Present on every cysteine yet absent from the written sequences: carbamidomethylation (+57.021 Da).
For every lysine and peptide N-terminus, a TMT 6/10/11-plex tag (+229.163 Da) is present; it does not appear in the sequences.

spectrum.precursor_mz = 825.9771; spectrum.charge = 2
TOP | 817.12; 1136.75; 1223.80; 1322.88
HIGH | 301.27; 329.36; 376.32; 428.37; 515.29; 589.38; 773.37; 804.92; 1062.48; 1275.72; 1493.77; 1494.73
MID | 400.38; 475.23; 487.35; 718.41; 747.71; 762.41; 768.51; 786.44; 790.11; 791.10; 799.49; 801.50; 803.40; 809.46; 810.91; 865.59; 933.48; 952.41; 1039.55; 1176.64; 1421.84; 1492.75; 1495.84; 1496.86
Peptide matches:
1. VVSPSSFENVK: 0.99
PTMs: only the fixed ones
Molecular formula: C69[13C]8H125N15[15N]2O22
Mass error: +0.1 ppm
Explained intensity: 78%
Bond coverage: 10 of 10
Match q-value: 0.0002
Protein match: Cell division control protein 42 homolog (Cdc42, P60766)
Observed mass: 1649.940 Da
Termini: one end was not made by the enzyme
Annotated peaks:
376.32  y1
475.23  y2
589.38  y3
718.41  y4
865.59  y5
952.41  y6
1039.55  y7
1136.75  y8
1223.80  y9
1322.88  y10
329.36  b1
428.37  b2
515.29  b3
786.44  b6
933.48  b7
1062.48  b8
1176.64  b9
1275.72  b10
768.51  b6-18
301.27  a1
400.38  a2
487.35  a3
817.12  p-18(2+)

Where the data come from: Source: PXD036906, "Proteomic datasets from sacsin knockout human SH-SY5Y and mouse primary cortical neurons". The sample originates from Mus musculus. Proteolysis: trypsin. Fragmentation: CID. Fragment m/z values are accurate only to about 0.5.